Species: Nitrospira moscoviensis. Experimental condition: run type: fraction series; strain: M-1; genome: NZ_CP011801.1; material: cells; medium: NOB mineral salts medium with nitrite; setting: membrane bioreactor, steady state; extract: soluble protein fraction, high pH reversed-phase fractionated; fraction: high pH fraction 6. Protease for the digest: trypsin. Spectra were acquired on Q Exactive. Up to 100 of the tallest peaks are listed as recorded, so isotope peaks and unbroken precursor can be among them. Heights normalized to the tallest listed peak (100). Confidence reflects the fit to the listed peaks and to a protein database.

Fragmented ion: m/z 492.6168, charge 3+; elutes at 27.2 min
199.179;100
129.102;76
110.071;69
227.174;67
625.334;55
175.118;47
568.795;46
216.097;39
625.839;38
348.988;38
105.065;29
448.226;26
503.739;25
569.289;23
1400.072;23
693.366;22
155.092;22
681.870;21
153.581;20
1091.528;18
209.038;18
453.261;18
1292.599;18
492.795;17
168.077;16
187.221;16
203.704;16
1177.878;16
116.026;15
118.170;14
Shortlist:
1) ILIIQGHPDASRR: fairly high
PTMs: none
Matched intensity: 49%
Backbone bonds with an ion: 4 of 12
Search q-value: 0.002
From protein: Putative NAD(P)H dehydrogenase (Quinone) (NITMOv2_3927, A0A0K2GI69)
Protein's organism: Nitrospira moscoviensis
Peaks accounted for: 110.071 (imm. H); 175.118 (y1); 199.179 (a2); 227.174 (b2); 448.226 (y8++); 503.739 (y9-NH3++); 568.795 (y10++); 625.334 (y11++); 625.839 (y11++ iso1)